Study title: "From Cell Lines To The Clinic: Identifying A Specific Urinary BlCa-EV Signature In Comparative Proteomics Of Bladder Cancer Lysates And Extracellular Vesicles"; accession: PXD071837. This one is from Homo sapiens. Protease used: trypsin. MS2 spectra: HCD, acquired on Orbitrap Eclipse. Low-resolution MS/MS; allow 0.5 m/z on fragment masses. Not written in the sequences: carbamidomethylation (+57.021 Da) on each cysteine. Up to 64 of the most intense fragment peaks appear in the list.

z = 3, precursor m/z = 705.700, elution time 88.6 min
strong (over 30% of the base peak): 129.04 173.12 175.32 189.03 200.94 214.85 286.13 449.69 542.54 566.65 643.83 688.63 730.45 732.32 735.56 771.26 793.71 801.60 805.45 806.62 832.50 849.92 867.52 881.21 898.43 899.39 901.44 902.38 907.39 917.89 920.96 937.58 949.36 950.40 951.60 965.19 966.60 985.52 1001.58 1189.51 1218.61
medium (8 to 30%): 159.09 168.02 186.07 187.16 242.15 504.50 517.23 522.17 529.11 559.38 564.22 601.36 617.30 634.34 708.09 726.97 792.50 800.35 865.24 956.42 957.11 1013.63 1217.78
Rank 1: DTSLDFRPVVSPANGVEGVR (almost certain, 99%)
Formula: C91H147N27O31
Calculated mass: 2114.0756 Da
Intensity explained: 21%
Bonds covered: 9 of 19
Species: Homo sapiens
Measured neutral mass: 2114.078 Da
Order not fixed by the main ion series: D1-T2, S3-L4, F6-V10, N14-G15, V16-V19
Peaks accounted for: 175.32 = y1, 189.03 = a2, 559.38 = y5, 730.45 = y7, 792.50 = y15^2, 801.60 = y8, 849.92 = y16^2, 898.43 = y9, 899.39 = y9+i, 950.40 = y18^2, 985.52 = y10, 1013.63 = b9-H2O, 1217.78 = b11